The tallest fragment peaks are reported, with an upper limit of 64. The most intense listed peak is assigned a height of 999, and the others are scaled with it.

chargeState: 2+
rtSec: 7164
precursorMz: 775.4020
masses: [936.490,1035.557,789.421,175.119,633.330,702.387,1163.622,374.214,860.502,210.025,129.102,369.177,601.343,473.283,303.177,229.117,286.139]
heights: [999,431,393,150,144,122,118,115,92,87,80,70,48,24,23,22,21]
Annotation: 175.119 = y1 +R, 303.177 = y2 +Q, 374.214 = y3 +A, 473.283 = y4 +V, 601.343 = y5 +Q, 702.387 = y6 +T, 789.421 = y7 +S, 936.490 = y8 +F, 1035.557 = y9 +V, 1163.622 = y10 +Q, 229.117 = b2 +LD, 286.139 = b3 +G, 369.177 = b4-H2O
Proposed peptide: LDGTQVFSTQVAQR
How sure: secure
Also possible: n/a
PTMs: none; Formula: C66H108N20O23; Theoretical neutral mass: 1548.7896 Da; Bonds covered: 12 of 13; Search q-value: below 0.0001; Residues whose order the peaks leave open: L1-D2

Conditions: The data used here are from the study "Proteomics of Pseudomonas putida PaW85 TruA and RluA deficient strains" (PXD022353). The specimen is from Pseudomonas putida KT2440. Recorded for this sample: strain: PaW85 (KT2440 isogenic); material: whole cells; genotype: wild type; medium: M9 glucose + casamino acids; time: mid-log phase. Protein digestion was performed with trypsin. These spectra were measured on LTQ Orbitrap XL.